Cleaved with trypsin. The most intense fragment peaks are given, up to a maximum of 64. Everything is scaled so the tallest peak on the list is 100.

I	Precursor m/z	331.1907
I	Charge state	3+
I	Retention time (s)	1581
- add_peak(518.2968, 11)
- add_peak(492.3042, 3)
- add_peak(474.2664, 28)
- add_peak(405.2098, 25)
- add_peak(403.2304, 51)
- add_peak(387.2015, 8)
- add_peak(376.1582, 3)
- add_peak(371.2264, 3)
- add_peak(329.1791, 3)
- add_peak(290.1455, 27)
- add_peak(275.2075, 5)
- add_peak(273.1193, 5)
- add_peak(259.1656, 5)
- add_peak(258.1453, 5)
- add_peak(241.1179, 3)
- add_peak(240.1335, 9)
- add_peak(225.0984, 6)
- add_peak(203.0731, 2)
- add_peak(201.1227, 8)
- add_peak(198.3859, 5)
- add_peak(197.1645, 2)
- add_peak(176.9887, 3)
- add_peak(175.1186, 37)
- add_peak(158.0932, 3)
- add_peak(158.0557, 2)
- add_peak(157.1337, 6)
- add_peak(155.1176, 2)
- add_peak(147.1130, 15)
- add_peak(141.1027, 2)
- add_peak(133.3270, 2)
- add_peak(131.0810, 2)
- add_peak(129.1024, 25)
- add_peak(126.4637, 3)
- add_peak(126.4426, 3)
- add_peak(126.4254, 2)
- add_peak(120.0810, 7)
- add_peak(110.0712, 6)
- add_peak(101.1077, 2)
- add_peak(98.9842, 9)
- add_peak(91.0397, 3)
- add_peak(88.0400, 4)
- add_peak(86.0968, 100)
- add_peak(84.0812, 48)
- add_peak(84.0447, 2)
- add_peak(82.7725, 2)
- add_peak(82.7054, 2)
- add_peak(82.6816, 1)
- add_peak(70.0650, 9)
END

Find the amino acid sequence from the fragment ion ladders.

The precursor at m/z 331.1907 with charge 3+ has a neutral mass of 990.550 Da.

y-ion ladder, read starting at the C-terminus, from H2O plus a proton (19.018):
y1 175.1186: +156.1008 = R
y2 290.1455: +115.0269 = D
y3 403.2304: +113.0849 = L/I
y4 474.2664: +71.0360 = A
Gap between the last y ion and the whole peptide (MH+): 517.29 = an open gap

Starting from a proton (1.007), the b series reads from the N-terminus:
b2 258.1453: +257.1380 = maybe E + K, or R + T; order not shown
b3 405.2098: +147.0645 = F
b4 518.2968: +113.0870 = L/I

What the steps support is <257.1380>FLALDR; they leave the rest open. I and L are not distinguished.

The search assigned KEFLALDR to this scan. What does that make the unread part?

The gap of 257.1380 is KE, calculated 257.138.
Peptide mass: 990.550 Da (calculated).

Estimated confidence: 99%
Peak assignments: 86.0968 [immonium L/I]; 403.2304 [y3]; 84.0812 [immonium K-NH3]; 175.1186 [y1]; 474.2664 [y4]; 290.1455 [y2]; 405.2098 [b3]; 518.2968 [b4]; 240.1335 [b2-H2O]; 387.2015 [b3-H2O]; 120.0810 [immonium F]; 273.1193 [y2-NH3]; 258.1453 [b2]; 88.0400 [immonium D]; 158.0932 [y1-NH3]; 241.1179 [b2-NH3]; 101.1077 [a1]; 84.0447 [immonium E-H2O]